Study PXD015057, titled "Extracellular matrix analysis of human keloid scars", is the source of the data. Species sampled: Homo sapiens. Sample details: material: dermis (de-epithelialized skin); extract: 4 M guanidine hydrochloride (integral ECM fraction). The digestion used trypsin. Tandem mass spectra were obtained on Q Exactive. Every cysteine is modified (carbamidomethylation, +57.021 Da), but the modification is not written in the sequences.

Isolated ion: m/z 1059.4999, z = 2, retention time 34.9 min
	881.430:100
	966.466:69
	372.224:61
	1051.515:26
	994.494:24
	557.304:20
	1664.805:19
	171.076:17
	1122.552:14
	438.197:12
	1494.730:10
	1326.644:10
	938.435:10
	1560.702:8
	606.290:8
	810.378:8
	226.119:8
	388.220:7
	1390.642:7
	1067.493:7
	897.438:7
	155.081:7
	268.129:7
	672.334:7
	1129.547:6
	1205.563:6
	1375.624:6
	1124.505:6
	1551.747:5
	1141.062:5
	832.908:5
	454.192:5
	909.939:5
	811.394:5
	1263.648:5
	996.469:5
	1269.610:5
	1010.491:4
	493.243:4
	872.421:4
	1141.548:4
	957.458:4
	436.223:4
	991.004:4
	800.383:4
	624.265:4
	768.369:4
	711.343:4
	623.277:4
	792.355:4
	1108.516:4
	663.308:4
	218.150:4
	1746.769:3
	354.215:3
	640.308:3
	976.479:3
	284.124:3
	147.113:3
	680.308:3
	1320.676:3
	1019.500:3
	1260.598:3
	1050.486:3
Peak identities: 147.11 y1, 155.08 internal GP, 171.08 internal P(ox)G, 218.15 y2, 226.12 internal QP, 268.13 internal P(ox)GP, 354.22 y4-H2O, 372.22 y4, 438.20 internal P(ox)GPP(ox)G, 454.19 b5, 493.24 internal PP(ox)GPAG, 557.30 y6, 624.27 b7, 672.33 y7, 792.36 b9, 800.38 y9, 832.91 y19++, 872.42 y20-H2O++, 881.43 y20++, 897.44 y10, 909.94 y21++, 957.46 y22-H2O++, 966.47 y22++, 976.48 y11-H2O, 994.49 y11, 1050.49 parent-H2O++, 1051.52 y12, 1067.49 b12, 1122.55 y13, 1124.51 b13, 1269.61 y14, 1326.64 y15, 1375.62 b16, 1494.73 y17, 1551.75 y18, 1664.81 y19, 1746.77 b20
Potential peptides: {"GEP(ox)GPP(ox)GPAGFAGPPGADGQPGAK": "70%", "none of these": "30%"}
Precursor neutral mass: 2116.985 Da